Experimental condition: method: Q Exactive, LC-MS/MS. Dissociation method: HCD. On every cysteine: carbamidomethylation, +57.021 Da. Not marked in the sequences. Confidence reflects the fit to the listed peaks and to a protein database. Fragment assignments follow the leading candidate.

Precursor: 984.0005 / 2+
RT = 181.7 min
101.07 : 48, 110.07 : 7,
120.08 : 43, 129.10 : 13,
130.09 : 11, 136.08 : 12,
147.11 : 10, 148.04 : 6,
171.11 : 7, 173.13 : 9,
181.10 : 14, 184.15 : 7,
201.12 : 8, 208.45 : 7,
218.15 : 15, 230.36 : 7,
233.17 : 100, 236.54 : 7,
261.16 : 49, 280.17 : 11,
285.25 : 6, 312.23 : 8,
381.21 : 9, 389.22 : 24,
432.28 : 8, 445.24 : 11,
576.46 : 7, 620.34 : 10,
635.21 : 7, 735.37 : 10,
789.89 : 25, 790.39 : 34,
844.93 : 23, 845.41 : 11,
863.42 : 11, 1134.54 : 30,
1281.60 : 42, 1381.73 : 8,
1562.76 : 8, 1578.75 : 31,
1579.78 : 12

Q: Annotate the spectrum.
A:
ion	m/z
a2	233.17
b2	261.16
imm. Q	101.07
imm. F	120.08
y12	1281.60
y15²⁺+i	790.39
y11	1134.54
y15²⁺	789.89
b3	389.22
y16-H2O²⁺	844.93
y2	218.15
y1-H2O	129.10
y8-H2O	845.41
y8	863.42
internal-PTVF	445.24
y1-NH3	130.09
y6	620.34
y1	147.11
y7	735.37
y4	432.28
y2-NH3	201.12

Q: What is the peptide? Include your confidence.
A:
  FIQPTVFGDVQDGMTIAK [99%]

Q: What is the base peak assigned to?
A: m/z 233.17: a2, the first 2 residues (FI), charge 1+, minus CO.